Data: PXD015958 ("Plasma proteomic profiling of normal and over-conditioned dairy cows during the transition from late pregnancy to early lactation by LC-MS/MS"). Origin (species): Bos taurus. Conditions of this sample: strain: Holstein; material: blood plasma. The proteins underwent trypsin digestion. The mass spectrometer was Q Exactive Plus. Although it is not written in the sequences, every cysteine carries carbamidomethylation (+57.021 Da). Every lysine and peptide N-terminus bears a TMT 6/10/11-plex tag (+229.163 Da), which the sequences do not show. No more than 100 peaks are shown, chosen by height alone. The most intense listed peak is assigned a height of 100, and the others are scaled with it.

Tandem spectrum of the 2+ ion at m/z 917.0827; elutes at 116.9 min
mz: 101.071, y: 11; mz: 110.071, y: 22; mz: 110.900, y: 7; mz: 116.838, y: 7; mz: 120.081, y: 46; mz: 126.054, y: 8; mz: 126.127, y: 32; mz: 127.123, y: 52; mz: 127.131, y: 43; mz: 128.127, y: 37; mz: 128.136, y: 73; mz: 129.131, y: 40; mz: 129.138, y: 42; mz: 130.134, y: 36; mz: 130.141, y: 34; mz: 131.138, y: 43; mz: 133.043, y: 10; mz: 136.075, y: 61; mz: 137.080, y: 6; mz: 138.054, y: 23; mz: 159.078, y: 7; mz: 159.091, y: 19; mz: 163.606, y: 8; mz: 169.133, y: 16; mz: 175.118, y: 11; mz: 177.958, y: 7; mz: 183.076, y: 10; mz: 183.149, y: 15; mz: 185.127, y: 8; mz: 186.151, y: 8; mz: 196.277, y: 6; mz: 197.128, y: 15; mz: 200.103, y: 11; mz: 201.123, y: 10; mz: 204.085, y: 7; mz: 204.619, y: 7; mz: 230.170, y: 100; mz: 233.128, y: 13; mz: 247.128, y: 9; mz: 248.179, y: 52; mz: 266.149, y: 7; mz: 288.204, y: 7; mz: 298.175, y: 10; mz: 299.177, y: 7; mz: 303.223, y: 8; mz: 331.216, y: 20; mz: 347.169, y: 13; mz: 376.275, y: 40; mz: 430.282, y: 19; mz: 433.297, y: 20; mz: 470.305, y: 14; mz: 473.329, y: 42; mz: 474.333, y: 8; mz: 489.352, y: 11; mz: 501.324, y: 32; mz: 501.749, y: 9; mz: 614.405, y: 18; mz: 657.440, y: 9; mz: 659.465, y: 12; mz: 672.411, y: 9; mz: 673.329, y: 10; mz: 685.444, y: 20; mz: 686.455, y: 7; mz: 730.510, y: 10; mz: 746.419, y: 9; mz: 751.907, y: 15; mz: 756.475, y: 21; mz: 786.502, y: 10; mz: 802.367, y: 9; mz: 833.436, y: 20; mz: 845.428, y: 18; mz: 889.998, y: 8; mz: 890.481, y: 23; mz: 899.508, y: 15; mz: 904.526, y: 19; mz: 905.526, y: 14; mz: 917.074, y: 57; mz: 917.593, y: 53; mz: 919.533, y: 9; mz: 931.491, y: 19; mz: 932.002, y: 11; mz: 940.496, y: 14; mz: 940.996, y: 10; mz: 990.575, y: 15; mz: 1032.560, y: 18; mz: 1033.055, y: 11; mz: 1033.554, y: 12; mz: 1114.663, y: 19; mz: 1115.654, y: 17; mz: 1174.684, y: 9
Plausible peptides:
1) TVAIAAYALALLGK - 99%
PTMs: only the fixed ones | Elemental formula: C81[13C]8H151N17[15N]2O21 | Calculated mass: 1832.1541 Da | Neutral mass: 1832.151 Da | Termini: one end was not made by the enzyme
Interpreted peaks:
reporter	126.13
reporter	127.12
reporter	127.13
reporter	128.13
reporter	128.14
reporter	129.13
reporter	129.14
reporter	130.13
reporter	130.14
reporter	131.14
imm(Y)	136.08
imm(Y)+i	137.08
whole tag	230.17
a1	303.22
b1	331.22
y1	376.28
b2	430.28
y2	433.30
a3	473.33
a3+i	474.33
b3	501.32
b4	614.41
y4	659.47
b5	685.44
y5	730.51
b6	756.48
parent²⁺	917.07
b7	919.53
b8	990.58
b10	1174.68